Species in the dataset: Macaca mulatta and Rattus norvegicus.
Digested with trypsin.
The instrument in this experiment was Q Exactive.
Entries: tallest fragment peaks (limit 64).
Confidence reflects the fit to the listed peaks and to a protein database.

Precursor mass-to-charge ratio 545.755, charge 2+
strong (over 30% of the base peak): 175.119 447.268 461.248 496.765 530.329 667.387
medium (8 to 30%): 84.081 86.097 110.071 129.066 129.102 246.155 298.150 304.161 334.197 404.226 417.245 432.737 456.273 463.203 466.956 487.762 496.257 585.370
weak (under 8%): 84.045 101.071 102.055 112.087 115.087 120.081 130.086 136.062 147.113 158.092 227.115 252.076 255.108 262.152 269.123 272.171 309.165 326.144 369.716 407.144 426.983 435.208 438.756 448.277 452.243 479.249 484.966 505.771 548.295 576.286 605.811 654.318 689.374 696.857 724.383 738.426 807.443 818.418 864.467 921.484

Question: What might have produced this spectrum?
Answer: AGGS(ph)AHLLER
Posterior probability: 99%
Could also be: none close

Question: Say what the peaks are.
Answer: 175.12: y1; 304.16: y2; 417.25: y3; 530.33: y4; 667.39: y5; 334.20: y5 2+; 738.43: y6; 369.72: y6 2+; 129.07: b2; 807.44: y7-H3PO4; 404.23: y7-H3PO4 2+; 864.47: y8-H3PO4; 432.74: y8-H3PO4 2+; 921.48: y9-H3PO4; 461.25: y9-H3PO4 2+; 255.11: b4-H3PO4; 326.14: b5-H3PO4; 463.20: b6-H3PO4; 576.29: b7-H3PO4; 689.37: b8-H3PO4; 818.42: b9-H3PO4; 101.07: a2; 158.09: a3; 496.77: prec-H3PO4 2+; 84.05: E-H2O immonium; 86.10: L/I immonium; 102.06: E immonium; 110.07: H immonium; 112.09: R-NH3 immonium